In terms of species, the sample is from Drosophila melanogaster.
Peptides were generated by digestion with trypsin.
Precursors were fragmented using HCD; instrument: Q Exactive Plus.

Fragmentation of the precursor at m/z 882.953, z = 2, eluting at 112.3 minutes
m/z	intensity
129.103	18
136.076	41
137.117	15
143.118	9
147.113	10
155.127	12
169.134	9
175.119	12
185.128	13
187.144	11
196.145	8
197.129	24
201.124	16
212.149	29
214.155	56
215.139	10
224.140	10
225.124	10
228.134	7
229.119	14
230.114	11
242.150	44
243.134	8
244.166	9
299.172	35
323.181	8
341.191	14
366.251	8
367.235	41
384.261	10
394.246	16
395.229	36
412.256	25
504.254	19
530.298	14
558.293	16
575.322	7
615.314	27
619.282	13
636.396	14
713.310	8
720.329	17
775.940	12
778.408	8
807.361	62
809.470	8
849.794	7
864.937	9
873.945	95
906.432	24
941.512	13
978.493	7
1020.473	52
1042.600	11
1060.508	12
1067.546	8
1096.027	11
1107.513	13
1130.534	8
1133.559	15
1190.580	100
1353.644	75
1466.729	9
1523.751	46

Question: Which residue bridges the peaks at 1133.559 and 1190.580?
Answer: The step is 57.021; glycine (G) has residue mass 57.021 and matches it.

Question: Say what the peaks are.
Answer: 1190.580 = y11, 873.945 = parent-H2O++, 1353.644 = y12, 807.361 = y7, 214.155 = a2, 1020.473 = y9, 1523.751 = y14, 242.150 = b2, 136.076 = imm. Y, 395.229 = b4-NH3, 299.172 = b3, 212.149 = y2, 615.314 = b6-NH3, 412.256 = b4, 906.432 = y8, 504.254 = y4, 720.329 = y6, 558.293 = b5-NH3, 394.246 = b4-H2O, 1133.559 = y10, 137.117 = y1-H2O, 341.191 = y3, 941.512 = b9-NH3, 619.282 = y5, 155.127 = y1, 225.124 = b2-NH3, 384.261 = a4, 224.140 = b2-H2O, 1466.729 = y13, 323.181 = y3-H2O, 228.134 = internal LN, 575.322 = b5

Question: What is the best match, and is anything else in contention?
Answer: QLGLYGLNVSTDYEGK[Label:13C(6)15N(2)]
Chance of being right: 0.99

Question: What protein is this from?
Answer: Complex I assembly factor Egm, mitochondrial (Egm, Q5U117), residues 124 to 139.